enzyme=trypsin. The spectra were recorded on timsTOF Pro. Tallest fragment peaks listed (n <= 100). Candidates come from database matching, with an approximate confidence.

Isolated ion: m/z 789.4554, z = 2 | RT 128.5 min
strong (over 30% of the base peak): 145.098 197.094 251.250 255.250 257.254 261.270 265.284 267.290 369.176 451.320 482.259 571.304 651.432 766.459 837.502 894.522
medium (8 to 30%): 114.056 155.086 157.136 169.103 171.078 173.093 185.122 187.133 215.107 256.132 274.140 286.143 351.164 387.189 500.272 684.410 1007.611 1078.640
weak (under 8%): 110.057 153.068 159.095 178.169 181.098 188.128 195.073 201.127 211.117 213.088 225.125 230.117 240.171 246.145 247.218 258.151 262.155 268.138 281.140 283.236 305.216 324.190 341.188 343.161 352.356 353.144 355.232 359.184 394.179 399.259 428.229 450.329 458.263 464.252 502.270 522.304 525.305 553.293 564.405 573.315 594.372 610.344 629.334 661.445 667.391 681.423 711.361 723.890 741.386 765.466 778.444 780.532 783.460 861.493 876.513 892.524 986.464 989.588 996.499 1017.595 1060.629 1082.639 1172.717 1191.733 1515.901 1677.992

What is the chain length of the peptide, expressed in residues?
Its length is 13 residues.

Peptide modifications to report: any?
Yes, modified as follows: acetylation on the N-terminus and a TMTpro tag on K13.

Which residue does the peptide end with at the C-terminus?
K, that is, lysine.

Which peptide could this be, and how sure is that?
{"(+42.01)-ATATIALGADSIK(+304.21)": 0.99}

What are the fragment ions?
y_1 (451.320), y_2 (564.405), y_3 (651.432), y_4 (766.459), y_5 (837.502), y_6 (894.522), y_7 (1007.611), y_8 (1078.640), y_9 (1191.733), b_1 (114.056), b_3 (286.143), b_4 (387.189), b_5 (500.272), b_6 (571.304), y_6-H2O (876.513), y_7-H2O (989.588), y_8-H2O (1060.629), b_2-H2O (197.094), b_4-H2O (369.176), b_5-H2O (482.259), b_6-H2O (553.293), b_11-H2O (996.499), int. TA-CO (145.098), int. TA (173.093), int. TAT-H2O (256.132), int. TAT (274.140), int. IALG (355.232), int. TIAL (399.259), whole tag (305.216)